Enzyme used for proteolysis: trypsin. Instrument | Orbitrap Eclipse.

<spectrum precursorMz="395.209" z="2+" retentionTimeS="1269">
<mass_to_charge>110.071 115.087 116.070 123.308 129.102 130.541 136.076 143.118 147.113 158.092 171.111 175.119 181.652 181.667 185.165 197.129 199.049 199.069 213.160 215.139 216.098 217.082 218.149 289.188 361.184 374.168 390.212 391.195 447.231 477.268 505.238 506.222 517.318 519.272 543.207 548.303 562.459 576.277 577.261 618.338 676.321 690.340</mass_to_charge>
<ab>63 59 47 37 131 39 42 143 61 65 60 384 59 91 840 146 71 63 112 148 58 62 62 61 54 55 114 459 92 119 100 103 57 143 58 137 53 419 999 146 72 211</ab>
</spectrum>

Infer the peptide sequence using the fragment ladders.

The precursor at m/z 395.209, charge 2+, has a neutral mass of 788.403 Da.

y series, read from the C-terminus, beginning at water plus a proton (19.018):
y1 175.119: +156.101 = R
y3 391.195: +216.076 = a mass that would fit D + T, or E + S
y4 506.222: +115.027 = D
y5 577.261: +71.039 = A
y6 690.340: +113.079 = L/I
Remainder from the last y ion to MH+: 99.07 = V

From these steps alone: VLAD{216.076}R. Read L as L or I.

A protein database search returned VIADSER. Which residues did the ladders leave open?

The gap of 216.076 is SE, calculated 216.075.
Whole peptide: calculated 788.403 Da, measured 788.403.

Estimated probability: 99%
Fragment ions:
mz,ion
577.26,y_5
185.17,a_2
391.20,y_3
175.12,y_1
690.34,y_6
213.16,b_2
506.22,y_4
158.09,y_1-NH3
217.08,int. SE
374.17,y_3-NH3